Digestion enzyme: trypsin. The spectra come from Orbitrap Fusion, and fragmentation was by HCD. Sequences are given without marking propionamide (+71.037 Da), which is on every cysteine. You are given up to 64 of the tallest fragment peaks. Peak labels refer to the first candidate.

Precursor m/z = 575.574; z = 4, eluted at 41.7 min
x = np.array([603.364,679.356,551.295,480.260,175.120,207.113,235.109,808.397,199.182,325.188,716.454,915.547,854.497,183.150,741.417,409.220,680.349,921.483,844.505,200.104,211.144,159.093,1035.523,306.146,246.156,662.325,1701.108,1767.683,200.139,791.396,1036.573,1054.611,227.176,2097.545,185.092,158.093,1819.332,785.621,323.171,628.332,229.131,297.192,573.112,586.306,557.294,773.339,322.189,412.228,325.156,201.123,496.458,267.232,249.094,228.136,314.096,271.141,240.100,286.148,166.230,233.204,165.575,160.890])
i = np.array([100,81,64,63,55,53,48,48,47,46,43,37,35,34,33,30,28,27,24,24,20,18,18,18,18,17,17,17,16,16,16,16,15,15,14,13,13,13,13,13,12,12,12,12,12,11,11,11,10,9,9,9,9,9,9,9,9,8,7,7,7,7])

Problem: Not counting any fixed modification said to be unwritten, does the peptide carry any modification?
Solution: No reportable modification.

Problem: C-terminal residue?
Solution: Arginine, written R.

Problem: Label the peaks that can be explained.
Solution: 158.093 [y1-NH3], 175.120 [y1], 183.150 [int. PL-CO], 185.092 [int. SP], 199.182 [a2], 200.104 [int. QA], 200.139 [int. AK], 201.123 [int. LS], 207.113 [int. AY-CO], 211.144 [int. PL], 227.176 [b2], 228.136 [int. LN], 229.131 [y2-NH3], 235.109 [int. AY], 246.156 [y2], 271.141 [int. QAA], 306.146 [int. AAY], 325.188 [int. PLN], 409.220 [y3], 480.260 [y4], 551.295 [y5], 662.325 [y6-NH3], 679.356 [y6], 741.417 [b7], 808.397 [y7], 854.497 [b8], 921.483 [y8], 1035.523 [y9], 1054.611 [b10]

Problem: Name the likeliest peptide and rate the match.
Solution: IIAKGEELLSPLNLEQAAYAR
Posterior probability: 0.99

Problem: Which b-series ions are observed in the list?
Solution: b2, b7, b8 and b10.

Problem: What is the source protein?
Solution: Unconventional myosin-Ic (MYO1C, O00159), residues 358 to 378.